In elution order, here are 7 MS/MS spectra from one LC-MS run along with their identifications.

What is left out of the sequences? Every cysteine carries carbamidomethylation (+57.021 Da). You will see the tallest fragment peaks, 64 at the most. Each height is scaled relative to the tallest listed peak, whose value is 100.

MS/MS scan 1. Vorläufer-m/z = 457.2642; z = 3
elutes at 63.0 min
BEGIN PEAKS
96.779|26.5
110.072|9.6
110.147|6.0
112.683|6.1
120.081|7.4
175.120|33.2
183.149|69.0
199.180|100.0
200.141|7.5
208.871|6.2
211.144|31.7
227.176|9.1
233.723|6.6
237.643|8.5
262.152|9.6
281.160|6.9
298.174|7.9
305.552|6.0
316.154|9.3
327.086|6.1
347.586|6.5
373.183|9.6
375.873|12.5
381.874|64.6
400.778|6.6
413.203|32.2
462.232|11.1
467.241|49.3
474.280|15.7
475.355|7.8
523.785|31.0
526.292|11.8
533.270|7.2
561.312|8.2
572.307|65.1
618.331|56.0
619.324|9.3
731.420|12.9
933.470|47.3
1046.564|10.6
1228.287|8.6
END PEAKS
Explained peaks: [(175.12, "y1 +R"), (474.28, "y5"), (237.64, "y5^2+"), (561.31, "y6 +S"), (281.16, "y6^2+"), (618.33, "y7 +G"), (731.42, "y8 +L"), (933.47, "y10 +SD"), (467.24, "y10^2+"), (1046.56, "y11 +L"), (523.79, "y11^2+"), (572.31, "y12^2+ +P"), (381.87, "y12^3+"), (227.18, "b2 +LL"), (199.18, "a2"), (183.15, "internal-LP-CO"), (211.14, "internal-LP"), (316.15, "internal-LSD"), (413.20, "internal-PLSD"), (526.29, "internal-PLSDL")]
Top candidate: LLPLSDLGSGGGKR - 0.99
Chemical formula: C59H104N18O19
Monoisotopic mass: 1368.7725 Da

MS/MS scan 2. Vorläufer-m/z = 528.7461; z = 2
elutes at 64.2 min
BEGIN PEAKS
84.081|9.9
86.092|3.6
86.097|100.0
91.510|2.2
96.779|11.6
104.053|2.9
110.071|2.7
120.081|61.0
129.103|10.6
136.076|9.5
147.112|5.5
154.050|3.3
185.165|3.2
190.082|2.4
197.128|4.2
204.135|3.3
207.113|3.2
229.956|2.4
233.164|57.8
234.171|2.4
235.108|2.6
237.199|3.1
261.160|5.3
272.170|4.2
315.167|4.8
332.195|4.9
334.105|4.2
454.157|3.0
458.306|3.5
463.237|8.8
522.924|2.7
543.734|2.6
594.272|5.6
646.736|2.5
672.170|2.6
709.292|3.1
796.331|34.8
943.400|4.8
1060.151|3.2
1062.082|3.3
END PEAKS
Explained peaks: [(147.11, "y1 +K"), (204.14, "y2 +G"), (332.20, "y3 +Q"), (463.24, "y4 +M"), (594.27, "y5 +M"), (709.29, "y6 +D"), (796.33, "y7 +S"), (943.40, "y8 +F"), (261.16, "b2 +IF"), (129.10, "y1-H2O"), (315.17, "y3-NH3"), (233.16, "a2"), (207.11, "internal-FS-CO"), (235.11, "internal-FS"), (334.11, "internal-SDM"), (84.08, "immonium K-NH3"), (86.10, "immonium L/I"), (104.05, "immonium M"), (120.08, "immonium F"), (234.17, "a2 13C")]
Top candidate: IFSDMMQGK - 0.99
Chemical formula: C45H73N11O14S2
Monoisotopic mass: 1055.4780 Da

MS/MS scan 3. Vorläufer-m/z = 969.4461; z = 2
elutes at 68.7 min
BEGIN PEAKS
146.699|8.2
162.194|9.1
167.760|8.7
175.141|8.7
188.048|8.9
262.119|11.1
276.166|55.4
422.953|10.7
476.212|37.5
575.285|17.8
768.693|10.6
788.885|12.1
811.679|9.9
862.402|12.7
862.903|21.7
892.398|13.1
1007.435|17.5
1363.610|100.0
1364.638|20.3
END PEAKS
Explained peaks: [(276.17, "y2 +TR"), (892.40, "y8"), (1007.44, "y9 +D"), (1363.61, "y12 +PMK"), (862.40, "y15^2+ +FNV"), (476.21, "b4"), (575.29, "b5 +V"), (262.12, "internal-FN"), (862.90, "y15^2+ 13C")]
Top candidate: VDFNVPMKDGEVTDDTR - 0.90
Chemical formula: C81H128N22O31S
Monoisotopic mass: 1936.8837 Da

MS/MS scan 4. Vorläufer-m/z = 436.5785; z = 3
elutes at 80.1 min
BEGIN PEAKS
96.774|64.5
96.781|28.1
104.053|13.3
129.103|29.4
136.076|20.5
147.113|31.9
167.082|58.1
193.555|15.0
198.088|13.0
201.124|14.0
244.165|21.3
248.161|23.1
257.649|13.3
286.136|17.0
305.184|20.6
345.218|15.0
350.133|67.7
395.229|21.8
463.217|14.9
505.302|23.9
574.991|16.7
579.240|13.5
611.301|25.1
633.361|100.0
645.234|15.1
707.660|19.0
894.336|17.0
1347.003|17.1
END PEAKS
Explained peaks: [(147.11, "y1 +K"), (305.18, "y3 +AS"), (505.30, "y5 +SL"), (633.36, "y7 +GA"), (350.13, "b3 +YAD"), (129.10, "y1-H2O"), (201.12, "y4-NH3^2+"), (136.08, "immonium Y")]
Top candidate: YADVLIGASLASK - 0.90
Chemical formula: C59H98N14O19
Monoisotopic mass: 1306.7133 Da

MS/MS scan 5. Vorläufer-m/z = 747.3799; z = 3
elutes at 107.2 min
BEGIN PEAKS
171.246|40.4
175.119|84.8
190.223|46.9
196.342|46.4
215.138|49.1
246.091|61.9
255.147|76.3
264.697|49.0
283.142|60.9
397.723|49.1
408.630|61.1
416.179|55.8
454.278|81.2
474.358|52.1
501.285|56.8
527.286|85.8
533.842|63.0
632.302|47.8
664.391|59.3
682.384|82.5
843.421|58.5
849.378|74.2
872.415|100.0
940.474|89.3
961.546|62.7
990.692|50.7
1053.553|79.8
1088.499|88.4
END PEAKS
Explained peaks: [(255.15, "y2 +HV"), (454.28, "y4 +KA"), (682.38, "y6 +EV"), (940.47, "y8 +EE"), (1053.55, "y9 +L"), (527.29, "y9^2+"), (416.18, "b4"), (843.42, "b8"), (1088.50, "b10 +MN"), (664.39, "y6-H2O"), (283.14, "b3-H2O"), (215.14, "internal-TL"), (246.09, "internal-MN")]
Top candidate: GDKDVNTLMNVLEEEVKAHV - 0.90
Chemical formula: C95H158N26O34S
Monoisotopic mass: 2239.1154 Da

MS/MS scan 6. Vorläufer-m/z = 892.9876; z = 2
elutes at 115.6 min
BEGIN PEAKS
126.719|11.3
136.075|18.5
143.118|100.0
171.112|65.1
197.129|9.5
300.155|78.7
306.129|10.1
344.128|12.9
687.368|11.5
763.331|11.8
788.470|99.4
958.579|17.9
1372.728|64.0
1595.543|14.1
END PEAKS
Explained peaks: [(788.47, "y8"), (958.58, "y10 +GL"), (1372.73, "y14"), (171.11, "b2 +GI"), (300.16, "b3 +E"), (143.12, "a2"), (197.13, "internal-PV"), (344.13, "internal-PDM")]
Top candidate: GIELPDMAGLPVFIGAGK - 0.90
Chemical formula: C82H133N19O23S
Monoisotopic mass: 1783.9542 Da

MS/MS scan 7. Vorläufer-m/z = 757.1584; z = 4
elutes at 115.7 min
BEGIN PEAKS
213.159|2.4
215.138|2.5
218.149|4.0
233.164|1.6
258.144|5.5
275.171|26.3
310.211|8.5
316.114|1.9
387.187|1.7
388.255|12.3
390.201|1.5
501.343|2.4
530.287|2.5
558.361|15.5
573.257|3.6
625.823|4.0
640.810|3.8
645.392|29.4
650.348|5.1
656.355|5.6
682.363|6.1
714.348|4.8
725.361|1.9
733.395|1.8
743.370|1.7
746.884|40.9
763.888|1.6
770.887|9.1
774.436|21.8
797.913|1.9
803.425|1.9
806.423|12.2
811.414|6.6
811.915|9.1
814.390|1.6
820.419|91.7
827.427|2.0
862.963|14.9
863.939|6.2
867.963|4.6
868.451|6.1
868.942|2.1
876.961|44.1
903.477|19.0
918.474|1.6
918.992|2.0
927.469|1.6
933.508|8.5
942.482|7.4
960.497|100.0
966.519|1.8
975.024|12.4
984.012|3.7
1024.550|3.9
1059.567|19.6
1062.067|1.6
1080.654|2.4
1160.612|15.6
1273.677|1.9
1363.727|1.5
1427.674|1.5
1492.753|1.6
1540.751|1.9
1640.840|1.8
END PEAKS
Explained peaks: [(218.15, "y2 +AK"), (275.17, "y3 +G"), (388.26, "y4 +I"), (501.34, "y5 +L"), (558.36, "y6 +G"), (645.39, "y7 +S"), (774.44, "y8 +E"), (903.48, "y9 +E"), (960.50, "y10 +G"), (1059.57, "y11 +V"), (530.29, "y11^2+"), (1160.61, "y12 +T"), (213.16, "b2 +VL"), (625.82, "b11^2+"), (1363.73, "b12 +I"), (682.36, "b12^2+"), (1492.75, "b13 +E"), (746.88, "b13^2+"), (820.42, "b14^2+ +F"), (876.96, "b15^2+ +I"), (933.51, "b16^2+ +I"), (656.36, "b17^3+ +T"), (1062.07, "b19^2+ +VG"), (258.14, "y3-NH3"), (942.48, "y10-H2O"), (811.41, "b14-H2O^2+"), (867.96, "b15-H2O^2+"), (868.45, "b15-NH3^2+"), (975.02, "b17-H2O^2+"), (1024.55, "b18-H2O^2+"), (215.14, "internal-TI"), (316.11, "internal-GEE"), (387.19, "internal-KEE"), (390.20, "internal-IEF"), (811.92, "b14-H2O^2+ 13C")]
Top candidate: VLKEENIEHGTIEFIITVGEESGLIGAK - 0.99
Chemical formula: C135H221N33O45
Monoisotopic mass: 3024.6019 Da

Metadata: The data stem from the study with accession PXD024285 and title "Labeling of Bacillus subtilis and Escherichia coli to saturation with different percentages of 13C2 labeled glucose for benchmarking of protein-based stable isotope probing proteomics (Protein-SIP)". Species listed for the study: Escherichia coli and Bacillus subtilis subsp. subtilis 6051-HGW. Recorded for this sample: strain: ATCC 6051; material: cells; medium: Bacillus minimal medium with glucose; treatment: glucose-2-13C labeling; dose: 0% 13C2 glucose (natural abundance). Digestion enzyme: trypsin. Mass spectrometer Q Exactive Plus, fragmentation HCD.